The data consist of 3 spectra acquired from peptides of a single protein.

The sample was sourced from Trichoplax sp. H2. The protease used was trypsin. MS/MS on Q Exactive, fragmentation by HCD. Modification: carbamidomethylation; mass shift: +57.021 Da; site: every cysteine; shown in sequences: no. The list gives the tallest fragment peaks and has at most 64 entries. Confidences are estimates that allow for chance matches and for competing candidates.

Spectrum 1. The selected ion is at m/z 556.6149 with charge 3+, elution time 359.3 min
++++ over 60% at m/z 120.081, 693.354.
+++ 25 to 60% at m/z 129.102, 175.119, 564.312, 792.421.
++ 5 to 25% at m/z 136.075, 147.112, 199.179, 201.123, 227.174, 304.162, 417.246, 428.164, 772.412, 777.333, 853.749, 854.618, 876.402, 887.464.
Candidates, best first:
1) EKDFEQVVEFIER, very high, 98%
Peak assignments:
y1	175.119
y2	304.162
y3	417.246
y4	564.312
y5	693.354
y6	792.421
b6	777.333
b7	876.402
imm(F)	120.081

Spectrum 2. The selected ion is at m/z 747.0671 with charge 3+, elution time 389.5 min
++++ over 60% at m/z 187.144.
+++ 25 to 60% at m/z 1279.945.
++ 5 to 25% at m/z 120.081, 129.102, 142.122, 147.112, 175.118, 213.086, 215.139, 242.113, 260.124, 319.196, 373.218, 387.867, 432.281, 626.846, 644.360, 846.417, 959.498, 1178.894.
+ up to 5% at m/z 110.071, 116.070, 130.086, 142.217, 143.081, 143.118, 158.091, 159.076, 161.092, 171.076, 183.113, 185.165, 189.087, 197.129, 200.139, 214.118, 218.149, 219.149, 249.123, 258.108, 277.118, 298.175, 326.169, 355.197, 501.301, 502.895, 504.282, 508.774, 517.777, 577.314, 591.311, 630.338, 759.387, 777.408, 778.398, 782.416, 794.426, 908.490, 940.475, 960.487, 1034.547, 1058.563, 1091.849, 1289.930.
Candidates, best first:
1) TGTLKEFKEFVISDPDITAK, very high, 99%
Peak assignments:
y1	147.112
y2	218.149
y3	319.196
y4	432.281
y6	644.360
y7	759.387
y8	846.417
y9	959.498
y10	1058.563
b2	159.076
b3	260.124
b5	501.301
b6	630.338
b7	777.408
b9	1034.547
b9²⁺	517.777
b10²⁺	591.311
y1-H2O	129.102
y1-NH3	130.086
y2-H2O	200.139
b3-H2O	242.113
b4-H2O	355.197
b9-H2O²⁺	508.774
int PDI	326.169
int KEFV	504.282
imm(F)	120.081

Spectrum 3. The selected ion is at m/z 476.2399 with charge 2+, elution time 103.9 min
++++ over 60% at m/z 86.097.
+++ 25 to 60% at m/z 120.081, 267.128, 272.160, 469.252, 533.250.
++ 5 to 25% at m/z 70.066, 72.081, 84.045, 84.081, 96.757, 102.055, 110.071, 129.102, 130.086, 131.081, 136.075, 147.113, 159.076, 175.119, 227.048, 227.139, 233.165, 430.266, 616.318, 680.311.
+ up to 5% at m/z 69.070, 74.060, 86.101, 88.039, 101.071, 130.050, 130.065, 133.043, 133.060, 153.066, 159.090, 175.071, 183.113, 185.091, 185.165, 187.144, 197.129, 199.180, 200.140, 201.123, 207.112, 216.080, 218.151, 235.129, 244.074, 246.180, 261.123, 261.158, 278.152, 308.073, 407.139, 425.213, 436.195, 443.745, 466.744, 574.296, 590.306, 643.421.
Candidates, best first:
1) SALFPGGM[Oxidation]R, very high, 98%
Peak assignments:
y1	175.119
y4	436.195
y5	533.250
y5²⁺	267.128
y6	680.311
b2	159.076
b3	272.160
y5-CH4SO	469.252
y5-CH4SO²⁺	235.129
y6-CH4SO	616.318
a2	131.081
int LF-CO	233.165
int LF	261.158
imm(P)	70.066
imm(L/I)	86.097
imm(F)	120.081

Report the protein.
glycine hydroxymethyltransferase (TRIADDRAFT_53932, B3RMF1, Trichoplax adhaerens).

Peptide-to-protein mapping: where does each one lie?
SALFPGGMR (446-454), EKDFEQVVEFIER (467-479), TGTLKEFKEFVISDPDITAK (491-510).

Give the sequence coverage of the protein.
Covered: 42 of 532 residues = 8%.